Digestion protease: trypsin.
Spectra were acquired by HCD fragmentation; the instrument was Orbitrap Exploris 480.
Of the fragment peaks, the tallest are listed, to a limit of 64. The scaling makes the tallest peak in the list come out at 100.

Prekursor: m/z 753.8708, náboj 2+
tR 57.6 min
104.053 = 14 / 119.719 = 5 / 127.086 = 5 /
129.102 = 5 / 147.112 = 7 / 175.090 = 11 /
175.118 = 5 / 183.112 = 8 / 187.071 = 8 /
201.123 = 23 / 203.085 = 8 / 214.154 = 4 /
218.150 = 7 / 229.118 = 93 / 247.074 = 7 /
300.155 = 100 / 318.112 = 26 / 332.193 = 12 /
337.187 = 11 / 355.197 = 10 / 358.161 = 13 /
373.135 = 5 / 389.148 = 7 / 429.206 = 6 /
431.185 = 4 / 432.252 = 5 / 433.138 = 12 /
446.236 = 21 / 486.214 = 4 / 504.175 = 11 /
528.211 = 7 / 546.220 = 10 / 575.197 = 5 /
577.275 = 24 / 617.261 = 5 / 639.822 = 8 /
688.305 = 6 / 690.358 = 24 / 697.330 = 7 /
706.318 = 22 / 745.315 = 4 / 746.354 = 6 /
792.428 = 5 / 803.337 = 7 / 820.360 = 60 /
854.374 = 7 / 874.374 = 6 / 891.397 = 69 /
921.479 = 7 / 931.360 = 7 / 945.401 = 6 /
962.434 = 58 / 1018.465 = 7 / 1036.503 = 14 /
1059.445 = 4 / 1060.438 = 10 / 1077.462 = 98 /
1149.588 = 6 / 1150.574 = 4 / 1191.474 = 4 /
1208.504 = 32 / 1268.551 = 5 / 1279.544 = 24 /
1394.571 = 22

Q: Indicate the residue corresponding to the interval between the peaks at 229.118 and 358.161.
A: The two peaks differ by 129.043; this matches glutamate (E), residue mass 129.043.

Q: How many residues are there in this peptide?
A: Residue count: 12.

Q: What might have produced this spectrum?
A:
- LDELDENFVKER: 0.99

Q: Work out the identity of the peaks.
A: 175.118: y1 | 201.123: a2 | 229.118: b2 | 358.161: b3 | 432.252: y3 | 639.822: y10++ | 697.330: y11++ | 792.428: y6 | 921.479: y7 | 1036.503: y8 | 1149.588: y9
Probably mixed in: IDAMDAANEMNNAK [z=2] - 147.112: y1 | 218.150: y2 | 300.155: b3 | 332.193: y3 | 446.236: y4 | 546.220: b5 | 577.275: y5 | 617.261: b6 | 706.318: y6 | 820.360: y7 | 891.397: y8 | 962.434: y9 | 1077.462: y10 | 1208.504: y11 | 1279.544: y12 | 1394.571: y13